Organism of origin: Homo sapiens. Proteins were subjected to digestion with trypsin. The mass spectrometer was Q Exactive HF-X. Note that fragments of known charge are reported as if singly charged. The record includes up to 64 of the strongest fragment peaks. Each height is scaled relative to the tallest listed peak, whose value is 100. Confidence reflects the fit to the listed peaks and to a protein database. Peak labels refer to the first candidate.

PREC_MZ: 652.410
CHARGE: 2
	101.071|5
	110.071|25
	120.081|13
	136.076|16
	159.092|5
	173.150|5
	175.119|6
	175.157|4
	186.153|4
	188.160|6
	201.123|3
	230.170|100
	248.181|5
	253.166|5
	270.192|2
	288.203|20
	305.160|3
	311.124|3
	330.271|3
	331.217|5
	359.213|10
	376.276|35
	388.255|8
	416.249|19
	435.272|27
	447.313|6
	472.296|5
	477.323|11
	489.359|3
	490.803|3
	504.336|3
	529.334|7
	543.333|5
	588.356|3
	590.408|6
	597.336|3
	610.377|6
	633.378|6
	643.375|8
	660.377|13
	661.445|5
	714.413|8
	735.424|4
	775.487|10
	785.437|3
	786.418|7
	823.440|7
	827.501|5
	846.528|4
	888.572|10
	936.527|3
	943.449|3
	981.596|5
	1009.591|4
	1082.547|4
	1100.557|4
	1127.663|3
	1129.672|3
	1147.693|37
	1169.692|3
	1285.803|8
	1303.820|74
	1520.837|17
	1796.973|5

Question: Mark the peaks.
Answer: 376.276 (y1 +K[TMT6plex]) | 477.323 (y2 +T) | 590.408 (y3 +L) | 661.445 (y4 +A) | 775.487 (y5 +N) | 888.572 (y6 +L) | 416.249 (b1 +[TMT6plex]-W) | 529.334 (b2 +L) | 643.375 (b3 +N) | 714.413 (b4 +A) | 827.501 (b5 +L) | 1303.820 (p) | 159.092 (W immonium) | 230.170 (cleaved tag)

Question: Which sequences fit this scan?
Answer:
1) [TMT6plex]-WLNALTK[TMT6plex] [0.99]

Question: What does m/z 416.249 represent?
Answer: The identity of the m/z 416.249 peak is b1: the first residue (W), charge 1+.

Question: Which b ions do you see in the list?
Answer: b1, b2, b3, b4 and b5.

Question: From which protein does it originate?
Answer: Kinesin-like protein KIF13B (KIF13B, Q9NQT8), residues 1095 to 1101.

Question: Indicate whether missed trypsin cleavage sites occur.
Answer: No missed sites.